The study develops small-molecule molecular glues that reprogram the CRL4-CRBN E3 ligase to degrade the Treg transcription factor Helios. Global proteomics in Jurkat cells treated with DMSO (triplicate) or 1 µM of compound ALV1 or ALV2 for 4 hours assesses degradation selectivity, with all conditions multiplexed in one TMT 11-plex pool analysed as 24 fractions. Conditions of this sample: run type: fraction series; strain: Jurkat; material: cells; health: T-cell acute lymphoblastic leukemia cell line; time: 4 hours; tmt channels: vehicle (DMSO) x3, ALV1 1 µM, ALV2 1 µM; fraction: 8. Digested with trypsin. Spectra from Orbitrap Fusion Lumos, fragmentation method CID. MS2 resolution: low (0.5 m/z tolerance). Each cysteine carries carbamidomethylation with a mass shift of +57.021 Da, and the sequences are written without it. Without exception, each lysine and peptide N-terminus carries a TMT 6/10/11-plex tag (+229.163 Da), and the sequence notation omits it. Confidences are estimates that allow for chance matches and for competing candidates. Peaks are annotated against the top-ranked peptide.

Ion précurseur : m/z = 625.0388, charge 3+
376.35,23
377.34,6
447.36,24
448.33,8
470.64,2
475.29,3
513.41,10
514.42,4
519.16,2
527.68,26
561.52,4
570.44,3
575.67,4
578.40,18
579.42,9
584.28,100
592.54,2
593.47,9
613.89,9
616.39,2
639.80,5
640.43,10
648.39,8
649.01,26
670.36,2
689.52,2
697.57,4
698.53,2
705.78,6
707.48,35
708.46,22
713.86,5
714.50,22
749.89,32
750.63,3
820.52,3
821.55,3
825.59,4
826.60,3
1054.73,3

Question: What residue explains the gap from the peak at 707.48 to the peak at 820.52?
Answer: The gap equals 113.04 and corresponds to leucine or isoleucine (L/I), which has a residue mass of 113.08.

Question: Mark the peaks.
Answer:
376.35	y1
377.34	y1+i
447.36	y2
448.33	y2+i
513.41	b3
514.42	b3+i
527.68	b8²⁺
578.40	y3
579.42	y3+i
584.28	b9²⁺
648.39	b10²⁺
689.52	y4-H2O
697.57	b5
707.48	y4
713.86	b11²⁺
749.89	b12²⁺
820.52	y5
825.59	b6

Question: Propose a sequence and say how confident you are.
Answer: ALVIAQNNIEMAK, 99%